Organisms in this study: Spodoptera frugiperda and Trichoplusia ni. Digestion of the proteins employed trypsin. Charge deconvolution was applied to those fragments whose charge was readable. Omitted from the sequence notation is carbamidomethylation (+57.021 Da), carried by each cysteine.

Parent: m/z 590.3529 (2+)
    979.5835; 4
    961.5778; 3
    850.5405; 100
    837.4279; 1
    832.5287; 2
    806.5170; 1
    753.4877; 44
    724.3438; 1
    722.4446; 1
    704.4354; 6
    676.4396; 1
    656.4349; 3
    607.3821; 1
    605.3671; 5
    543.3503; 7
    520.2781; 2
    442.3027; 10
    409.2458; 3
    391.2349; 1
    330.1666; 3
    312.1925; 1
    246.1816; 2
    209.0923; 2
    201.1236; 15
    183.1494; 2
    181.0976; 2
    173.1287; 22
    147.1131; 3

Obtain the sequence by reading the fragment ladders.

The precursor ion (m/z 590.3529, charge 2+) has a neutral mass of 1178.691 Da.

y series, reading in from the C-terminus, initial value water plus a proton (19.018):
y1 147.1131: +128.0953 = K
y2 246.1816: +99.0685 = V
y4 442.3027: +196.1211 = tentatively P + V, order unknown
y5 543.3503: +101.0476 = T
y6 656.4349: +113.0846 = L/I
y7 753.4877: +97.0528 = P
y8 850.5405: +97.0528 = P
y9 979.5835: +129.0430 = E
What is left from the last y ion to MH+: 200.12 = tentatively L/I + S, or T + V, order unknown

The b series is read from the N-terminus and starts from a proton (1.007):
b2 201.1236: +200.1163 = tentatively L/I + S, or T + V, order unknown
b3 330.1666: +129.0430 = E

The steps fix [gap 200.1163]EPPLT[gap 196.1211]VK, where a mass stands for residues that they leave open. Read L as L or I.

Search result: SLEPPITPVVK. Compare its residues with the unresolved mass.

200.1163: SL, 200.116 by calculation
196.1211: PV, 196.121 by calculation
The whole peptide comes to 1178.691 Da, against 1178.691 measured.

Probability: 0.99
Ions assigned: y(1) (147.1131) | a(2) (173.1287) | b(2) (201.1236) | y(2) (246.1816) | int PIT (312.1925) | b(3) (330.1666) | int PPIT (409.2458) | y(4) (442.3027) | y(5) (543.3503) | int PPITPV (605.3671) | int PITPVV (607.3821) | y(6) (656.4349) | y(7) (753.4877) | y(8)-H2O (832.5287) | y(8) (850.5405) | y(9)-H2O (961.5778) | y(9) (979.5835)